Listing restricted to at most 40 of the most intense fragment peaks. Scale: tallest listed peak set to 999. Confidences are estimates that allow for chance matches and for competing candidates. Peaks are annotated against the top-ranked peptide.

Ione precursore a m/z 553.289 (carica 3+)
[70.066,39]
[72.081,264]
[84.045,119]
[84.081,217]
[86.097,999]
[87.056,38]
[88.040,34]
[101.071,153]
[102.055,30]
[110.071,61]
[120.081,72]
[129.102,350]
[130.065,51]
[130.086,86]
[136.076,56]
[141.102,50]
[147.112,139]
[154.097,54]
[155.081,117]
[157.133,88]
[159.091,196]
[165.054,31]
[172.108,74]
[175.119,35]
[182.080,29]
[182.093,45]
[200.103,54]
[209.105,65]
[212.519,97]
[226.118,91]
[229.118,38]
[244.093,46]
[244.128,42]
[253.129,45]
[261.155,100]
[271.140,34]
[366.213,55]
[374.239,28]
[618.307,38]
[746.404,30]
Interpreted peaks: 72.081 (Imm-V), 84.045 (Imm-E-H2O), 84.081 (Imm-K-NH3), 86.097 (Imm-L/I), 87.056 (Imm-N), 88.040 (Imm-D), 101.071 (a1), 102.055 (Imm-E), 129.102 (y1-H2O), 130.086 (y1-NH3), 147.112 (y1), 159.091 (Imm-W), 172.108 (a2), 182.093 (b2-H2O), 200.103 (b2), 244.093 (int DQ), 244.128 (y2-NH3), 253.129 (b3-H2O), 261.155 (y2), 271.140 (b3), 366.213 (b4-H2O), 374.239 (y3), 618.307 (y5), 746.404 (y6)
Suggested sequence: QAALWDQVKDELNK, 99%
PTMs: none
Bonds covered: 7 of 13
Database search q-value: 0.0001
Protein's organism: Fructobacillus tropaeoli
Order taken from the database: Q1-A2, L4-V8, D10-E11

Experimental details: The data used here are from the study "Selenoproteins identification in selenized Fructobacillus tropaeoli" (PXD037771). The sample analysed here came from Fructobacillus tropaeoli. Conditions of this sample: strain: CRL 2034; material: cell-free extract; medium: MRSf; time: 24 h growth; extract: size-exclusion chromatography selenium peak fraction, trypsin digest. The peptides result from digestion with trypsin. Acquired on Q Exactive HF with HCD.